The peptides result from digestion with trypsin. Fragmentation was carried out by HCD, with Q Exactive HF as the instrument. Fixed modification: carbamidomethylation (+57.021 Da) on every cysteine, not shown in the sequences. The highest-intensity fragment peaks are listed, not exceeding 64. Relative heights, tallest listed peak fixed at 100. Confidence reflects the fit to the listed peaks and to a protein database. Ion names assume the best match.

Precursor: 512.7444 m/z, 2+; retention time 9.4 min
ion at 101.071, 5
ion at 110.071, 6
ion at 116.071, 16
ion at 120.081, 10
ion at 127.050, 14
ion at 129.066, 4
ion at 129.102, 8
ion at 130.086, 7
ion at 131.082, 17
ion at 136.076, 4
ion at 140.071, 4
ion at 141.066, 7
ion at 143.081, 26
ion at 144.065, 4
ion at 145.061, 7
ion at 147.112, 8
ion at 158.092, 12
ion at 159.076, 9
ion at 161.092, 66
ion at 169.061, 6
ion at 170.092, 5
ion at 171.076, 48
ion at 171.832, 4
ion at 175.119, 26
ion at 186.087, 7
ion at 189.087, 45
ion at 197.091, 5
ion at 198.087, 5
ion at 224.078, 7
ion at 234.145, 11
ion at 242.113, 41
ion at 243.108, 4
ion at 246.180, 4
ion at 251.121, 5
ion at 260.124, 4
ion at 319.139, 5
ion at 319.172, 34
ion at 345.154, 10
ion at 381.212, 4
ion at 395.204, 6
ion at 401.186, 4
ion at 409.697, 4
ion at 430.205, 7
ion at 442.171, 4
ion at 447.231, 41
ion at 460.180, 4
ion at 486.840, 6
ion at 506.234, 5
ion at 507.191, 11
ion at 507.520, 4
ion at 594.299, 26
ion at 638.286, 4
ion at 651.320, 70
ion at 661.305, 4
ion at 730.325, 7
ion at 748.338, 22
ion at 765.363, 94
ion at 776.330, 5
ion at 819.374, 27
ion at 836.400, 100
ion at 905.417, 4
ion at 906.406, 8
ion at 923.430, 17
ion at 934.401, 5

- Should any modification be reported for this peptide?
  No, none to report.

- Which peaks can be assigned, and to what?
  [(836.400, "y8"), (765.363, "y7"), (651.320, "y6"), (161.092, "a2"), (171.076, "b2-H2O"), (189.087, "b2"), (447.231, "y4"), (242.113, "b3-H2O"), (319.172, "y3"), (819.374, "y8-NH3"), (594.299, "y5"), (175.119, "y1"), (748.338, "y7-NH3"), (923.430, "y9"), (131.082, "internal SA-CO"), (127.050, "internal GS-H2O"), (158.092, "y1-NH3"), (120.081, "immonium F"), (159.076, "internal SA"), (906.406, "y9-NH3"), (430.205, "y4-NH3"), (141.066, "internal SA-H2O"), (145.061, "internal GS"), (186.087, "internal AN"), (101.071, "immonium Q"), (319.139, "internal NGF"), (243.108, "internal ANG"), (260.124, "b3"), (905.417, "y9-H2O"), (409.697, "y8-H2O 2+")]

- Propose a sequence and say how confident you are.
  TSANGFQGSR - 0.99

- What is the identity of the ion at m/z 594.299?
  The peak at m/z 594.299 comes from y5, that is, the last 5 residues (FQGSR), charge 1+.

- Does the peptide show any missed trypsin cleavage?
  It has none.

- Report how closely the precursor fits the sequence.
  The calculated value is m/z 512.7440, and the resulting error is +0.9 ppm.

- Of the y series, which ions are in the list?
  y1, y3, y4, y5, y6, y7, y8 and y9.